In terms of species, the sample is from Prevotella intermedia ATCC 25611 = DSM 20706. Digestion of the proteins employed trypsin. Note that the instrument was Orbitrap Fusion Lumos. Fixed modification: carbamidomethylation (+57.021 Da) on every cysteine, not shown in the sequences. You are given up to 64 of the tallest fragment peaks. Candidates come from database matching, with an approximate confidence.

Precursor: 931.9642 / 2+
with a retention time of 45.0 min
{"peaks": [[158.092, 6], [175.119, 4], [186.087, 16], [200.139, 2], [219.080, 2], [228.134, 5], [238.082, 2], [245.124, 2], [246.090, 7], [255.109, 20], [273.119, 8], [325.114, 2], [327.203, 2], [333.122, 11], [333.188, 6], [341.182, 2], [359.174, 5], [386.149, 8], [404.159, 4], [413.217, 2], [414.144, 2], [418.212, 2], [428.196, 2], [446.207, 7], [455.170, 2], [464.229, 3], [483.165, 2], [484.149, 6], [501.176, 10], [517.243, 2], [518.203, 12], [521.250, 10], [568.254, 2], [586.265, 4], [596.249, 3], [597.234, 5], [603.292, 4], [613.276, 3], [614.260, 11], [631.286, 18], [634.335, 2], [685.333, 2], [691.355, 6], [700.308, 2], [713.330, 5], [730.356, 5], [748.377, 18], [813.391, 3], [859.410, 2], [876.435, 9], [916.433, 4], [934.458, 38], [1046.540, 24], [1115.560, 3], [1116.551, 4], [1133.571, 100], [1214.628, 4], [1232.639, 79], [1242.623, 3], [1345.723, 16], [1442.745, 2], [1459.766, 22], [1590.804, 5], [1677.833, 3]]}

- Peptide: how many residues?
  Residues: 19.

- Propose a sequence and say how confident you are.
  {"NASMNIVSIGQGGLGMGTR": "99%"}

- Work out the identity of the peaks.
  [(158.092, "a2"), (175.119, "y1"), (186.087, "b2"), (200.139, "internal-NI-CO"), (219.080, "internal-SM"), (228.134, "internal-NI"), (245.124, "a3"), (246.090, "internal-MN"), (255.109, "b3-H2O"), (273.119, "b3"), (327.203, "internal-NIV"), (333.122, "internal-SMN"), (333.188, "y3"), (359.174, "internal-MNI"), (386.149, "b4-H2O"), (404.159, "b4"), (446.207, "internal-SMNI"), (464.229, "y4"), (501.176, "b5-NH3"), (518.203, "b5"), (521.250, "y5"), (603.292, "a6"), (613.276, "b6-H2O"), (614.260, "b6-NH3"), (631.286, "b6"), (634.335, "y6"), (691.355, "y7"), (713.330, "b7-NH3"), (730.356, "b7"), (748.377, "y8"), (859.410, "y9-NH3"), (876.435, "y9"), (916.433, "y10-NH3"), (1046.540, "y11"), (1115.560, "b11"), (1116.551, "y12-NH3"), (1133.571, "y12"), (1214.628, "y13-H2O"), (1232.639, "y13"), (1345.723, "y14"), (1442.745, "y15-NH3"), (1459.766, "y15"), (1590.804, "y16"), (1677.833, "y17")]

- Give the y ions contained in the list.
  y1, y3, y4, y5, y6, y7, y8, y9, y11, y12, y13, y14, y15, y16 and y17.